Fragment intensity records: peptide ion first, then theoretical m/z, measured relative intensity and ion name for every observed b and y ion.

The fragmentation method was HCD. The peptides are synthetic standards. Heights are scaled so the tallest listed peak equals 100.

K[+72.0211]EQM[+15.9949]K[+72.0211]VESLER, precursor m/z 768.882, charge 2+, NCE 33
175.119 53 y1
304.162 23 y2
330.166 51 b2
417.246 17 y3
458.225 44 b3
504.278 63 y4
604.303 6 y9++
605.260 15 b4
633.320 100 y5
732.389 86 y6
805.376 11 b5
932.505 73 y7
1079.540 45 y8
1207.599 46 y9
1336.641 19 y10

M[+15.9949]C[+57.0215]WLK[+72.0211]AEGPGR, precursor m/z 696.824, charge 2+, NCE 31
175.119 100 y1
232.140 1 y2
329.193 17 y3
386.215 43 y4
393.709 2 y7++
515.257 28 y5
586.294 56 y6
786.410 45 y7
899.495 46 y8
1085.574 28 y9
1161.507 13 b9
1245.604 3 y10

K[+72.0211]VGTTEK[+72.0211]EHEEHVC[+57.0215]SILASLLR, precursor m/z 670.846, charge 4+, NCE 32
175.119 86 y1
288.203 19 y2
300.192 36 b2
357.213 57 b3
393.266 9 y7++
401.287 8 y3
488.319 3 y4
516.797 21 y9++
517.242 17 b12+++
550.265 5 b13+++
559.356 100 y5
598.305 5 y15+++
672.440 93 y6
688.351 15 b6
760.699 15 b19+++
763.903 7 y13++
775.360 11 b12++
872.556 43 y8
1032.587 14 y9
1097.028 10 b18++

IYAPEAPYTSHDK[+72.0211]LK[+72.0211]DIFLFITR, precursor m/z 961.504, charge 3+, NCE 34
175.119 58 y1
277.155 100 b2
649.403 26 y5
796.472 35 y6
909.556 27 y7
929.965 27 b15++
1024.583 45 y8
1119.594 44 y17++
1155.112 47 y18++
1224.699 48 y9
1537.899 36 y11
1652.926 26 y12

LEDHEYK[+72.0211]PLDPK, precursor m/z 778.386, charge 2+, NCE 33
147.113 32 y1
243.134 8 b2
244.166 100 y2
359.193 9 y3
495.220 10 b4
569.329 17 y5
624.262 20 b5
787.326 18 b6
932.509 5 y7
987.442 38 b7
1061.551 5 y8
1312.606 20 b10

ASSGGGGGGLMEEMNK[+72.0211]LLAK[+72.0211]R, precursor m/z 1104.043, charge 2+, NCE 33
159.076 4 b2
175.119 49 y1
375.235 42 y2
446.272 98 y3
474.194 3 b7
559.356 74 y4
588.237 7 b9
672.440 50 y5
701.321 10 b10
832.362 4 b11
872.556 29 y6
986.599 55 y7
1090.447 3 b13
1117.640 60 y8
1246.682 71 y9
1335.530 3 b15
1375.725 91 y10
1506.766 100 y11
1535.646 4 b16
1619.849 22 y12
1676.871 22 y13
1733.892 17 y14
1790.914 14 y15
1847.935 9 y16
1904.957 4 y17

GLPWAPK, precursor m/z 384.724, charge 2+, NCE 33
147.113 33 y1
171.113 10 b2
244.166 100 y2
299.671 31 y5++
315.203 42 y3
501.282 26 y4
598.335 23 y5

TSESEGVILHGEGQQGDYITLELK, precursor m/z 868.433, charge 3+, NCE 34
147.113 20 y1
260.197 5 y2
389.239 6 y3
527.264 5 b10++
1051.567 100 y9
1110.543 18 b11
1179.626 84 y10
1296.607 6 b13
1307.684 39 y11

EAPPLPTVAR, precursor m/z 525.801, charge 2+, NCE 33
175.119 8 y1
201.087 5 b2
246.156 1 y2
272.166 8 y5++
298.140 1 b3
328.708 2 y6++
345.224 1 y3
377.235 8 y7++
425.761 100 y8++
446.272 2 y4
543.325 51 y5
656.409 9 y6
706.377 1 b7
753.462 52 y7
850.515 12 y8

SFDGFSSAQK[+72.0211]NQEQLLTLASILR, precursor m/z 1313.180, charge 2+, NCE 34
175.119 53 y1
235.108 16 b2
288.203 39 y2
350.135 12 b3
401.287 14 y3
407.156 20 b4
488.319 66 y4
554.225 8 b5
559.356 72 y5
672.440 50 y6
773.488 100 y7
886.572 64 y8
927.384 6 b9
999.656 48 y9
1127.715 44 y10
1256.757 48 y11
1384.816 43 y12
1498.859 82 y13
1698.975 38 y14
1827.033 29 y15
1898.071 10 y16
1985.103 11 y17